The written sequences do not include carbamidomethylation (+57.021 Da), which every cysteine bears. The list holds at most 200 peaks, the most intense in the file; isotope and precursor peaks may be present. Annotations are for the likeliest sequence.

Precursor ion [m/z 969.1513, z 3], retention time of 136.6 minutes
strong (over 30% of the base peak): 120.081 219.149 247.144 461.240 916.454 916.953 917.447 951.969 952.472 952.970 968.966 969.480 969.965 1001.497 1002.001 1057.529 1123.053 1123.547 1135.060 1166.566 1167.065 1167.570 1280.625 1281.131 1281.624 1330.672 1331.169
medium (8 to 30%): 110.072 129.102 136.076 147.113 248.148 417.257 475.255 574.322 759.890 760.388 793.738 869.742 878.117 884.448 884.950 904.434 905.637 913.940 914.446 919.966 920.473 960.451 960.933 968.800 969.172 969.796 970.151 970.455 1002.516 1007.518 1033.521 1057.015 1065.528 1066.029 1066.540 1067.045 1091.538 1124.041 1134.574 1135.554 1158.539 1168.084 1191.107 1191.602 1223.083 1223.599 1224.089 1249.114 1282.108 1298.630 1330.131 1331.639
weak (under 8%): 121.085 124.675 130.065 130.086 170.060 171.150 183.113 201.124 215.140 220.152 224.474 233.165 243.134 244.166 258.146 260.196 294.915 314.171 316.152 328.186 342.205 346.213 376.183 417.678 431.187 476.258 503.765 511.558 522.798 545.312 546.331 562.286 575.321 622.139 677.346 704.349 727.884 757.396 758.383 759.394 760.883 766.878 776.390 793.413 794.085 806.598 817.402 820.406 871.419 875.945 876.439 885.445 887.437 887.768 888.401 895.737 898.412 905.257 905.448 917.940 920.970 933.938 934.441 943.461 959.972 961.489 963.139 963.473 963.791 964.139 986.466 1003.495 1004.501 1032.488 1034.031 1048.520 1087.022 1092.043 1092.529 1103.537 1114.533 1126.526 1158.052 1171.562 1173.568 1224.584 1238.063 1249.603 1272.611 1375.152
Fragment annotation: 120.08 imm. F, 121.09 imm. F isotope, 129.10 y1-18, 130.09 y1-17, 147.11 y1, 183.11 LS-18 internal, 201.12 LS internal, 215.14 IE-28 internal, 219.15 a2, 220.15 a2 isotope, 243.13 IE internal, 247.14 b2, 248.15 b2 isotope, 314.17 VVD internal, 316.15 DLS internal, 328.19 VDL internal, 346.21 b3, 417.26 y3, 461.24 b4, 546.33 a5, 574.32 b5, 575.32 b5 isotope, 727.88 y13-64^2+, 758.38 b7-18, 759.89 y13^2+, 760.39 y13^2+ isotope, 760.88 y13^2+ 2nd isotope, 776.39 b7, 817.40 y14^2+, 884.45 y16-64^2+, 884.95 y16-64^2+ isotope, 885.45 y16-64^2+ 2nd isotope, 904.43 b8, 916.45 y16^2+, 916.95 y16^2+ isotope, 917.45 y16^2+ 2nd isotope, 919.97 y17-64^2+, 920.47 y17-64^2+ isotope, 920.97 y17-64^2+ 2nd isotope, 943.46 y17-17^2+, 951.97 y17^2+, 952.47 y17^2+ isotope, 952.97 y17^2+ 2nd isotope, 963.14 p-18^3+, 963.47 p-18^3+ isotope, 986.47 b9-17, 1001.50 y18^2+, 1002.00 y18^2+ isotope, 1003.50 b9, 1004.50 b9 isotope, 1057.02 y19-17^2+, 1057.53 b10-17, 1065.53 y19^2+, 1066.03 y19^2+ isotope, 1114.53 y20-17^2+, 1123.05 y20^2+, 1123.55 y20^2+ isotope, 1124.04 y20^2+ 2nd isotope, 1158.05 y21-17^2+, 1166.57 y21^2+, 1167.07 y21^2+ isotope, 1167.57 y21^2+ 2nd isotope, 1191.11 y22-64^2+, 1191.60 y22-64^2+ isotope, 1223.08 y22^2+, 1280.63 y23^2+, 1281.13 y23^2+ isotope, 1281.62 y23^2+ 2nd isotope, 1330.13 y24^2+
Candidate: FVVDLSDQVAPTDIEEGM(+15.99)RVGVDRNK, probability 99%
Modified residues: oxidation on M18
Matched intensity: 60%
Bond coverage: 13 of 25
Protein: 26S proteasome regulatory subunit 7 (PSMC2, P35998)
Position in protein: 121-146
Order taken from the database: F1-V2, P11-T12, I14-D23, R24-N25

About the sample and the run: Organism(s): Homo sapiens. Experimental condition: method: Q Exactive, LC-MS/MS. The protease used was trypsin. Fragmentation mode: HCD.